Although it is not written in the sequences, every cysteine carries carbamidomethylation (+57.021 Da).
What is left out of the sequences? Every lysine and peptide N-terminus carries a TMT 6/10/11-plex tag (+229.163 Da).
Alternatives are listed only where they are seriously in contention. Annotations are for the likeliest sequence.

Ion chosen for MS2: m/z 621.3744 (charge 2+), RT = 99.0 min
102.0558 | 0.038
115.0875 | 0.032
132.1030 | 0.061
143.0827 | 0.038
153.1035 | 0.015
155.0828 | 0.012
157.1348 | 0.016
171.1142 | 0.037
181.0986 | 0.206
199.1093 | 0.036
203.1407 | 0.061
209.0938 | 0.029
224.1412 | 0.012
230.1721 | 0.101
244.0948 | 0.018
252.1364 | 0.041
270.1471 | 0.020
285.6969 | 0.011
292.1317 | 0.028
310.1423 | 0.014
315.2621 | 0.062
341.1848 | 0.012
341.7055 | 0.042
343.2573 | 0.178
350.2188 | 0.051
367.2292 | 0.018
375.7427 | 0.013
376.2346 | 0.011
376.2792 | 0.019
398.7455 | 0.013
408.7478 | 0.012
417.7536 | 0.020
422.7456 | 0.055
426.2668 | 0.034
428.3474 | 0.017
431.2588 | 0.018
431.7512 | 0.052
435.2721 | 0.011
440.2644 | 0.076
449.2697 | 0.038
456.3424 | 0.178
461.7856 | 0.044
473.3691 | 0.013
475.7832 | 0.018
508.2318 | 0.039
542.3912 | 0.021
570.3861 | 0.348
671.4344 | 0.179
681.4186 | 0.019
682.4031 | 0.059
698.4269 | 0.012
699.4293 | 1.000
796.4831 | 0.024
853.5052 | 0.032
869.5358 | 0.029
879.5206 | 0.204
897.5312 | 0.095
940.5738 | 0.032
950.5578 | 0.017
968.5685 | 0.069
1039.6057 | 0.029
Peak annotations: 699.4293 [b4]; 570.3861 [b3]; 181.0986 [internal PT-H2O]; 879.5206 [b6-H2O]; 671.4344 [a4]; 343.2573 [b1]; 456.3424 [b2]; 230.1721 [whole tag]; 897.5312 [b6]; 968.5685 [b7]; 315.2621 [a1]; 203.1407 [y2]; 132.1030 [y1]; 682.4031 [b4-NH3]; 252.1364 [internal PTA-H2O]; 102.0558 [immonium E]; 143.0827 [internal AA]; 171.1142 [internal PT-CO]; 199.1093 [internal PT]; 115.0875 [internal AA-CO]; 940.5738 [a7]; 869.5358 [a6]; 1039.6057 [b8]; 796.4831 [b5]; 542.3912 [a3]; 270.1471 [internal PTA]; 681.4186 [b4-H2O]; 244.0948 [internal NE]; 428.3474 [a2]; 950.5578 [b7-H2O]; 341.1848 [internal PTAA]
Proposed sequence: IINEPTAAAL, 0.99
PTMs: only the fixed ones
Matched intensity: 81%
Bond coverage: 9 of 9
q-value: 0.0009
Source protein: Chaperone protein DnaK (dnaK, B8FUN4)
Protein's organism: Desulfitobacterium hafniense
Order not fixed by the main ion series: none

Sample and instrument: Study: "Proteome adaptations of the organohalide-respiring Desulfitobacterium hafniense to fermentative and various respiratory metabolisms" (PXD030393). Sample: Desulfitobacterium hafniense DCB-2. Sample details: strain: DCB-2; material: cells; extract: OFF-Gel peptide fraction; fraction: 01. The protease here was trypsin. Run on Orbitrap Fusion Lumos, fragmented with HCD.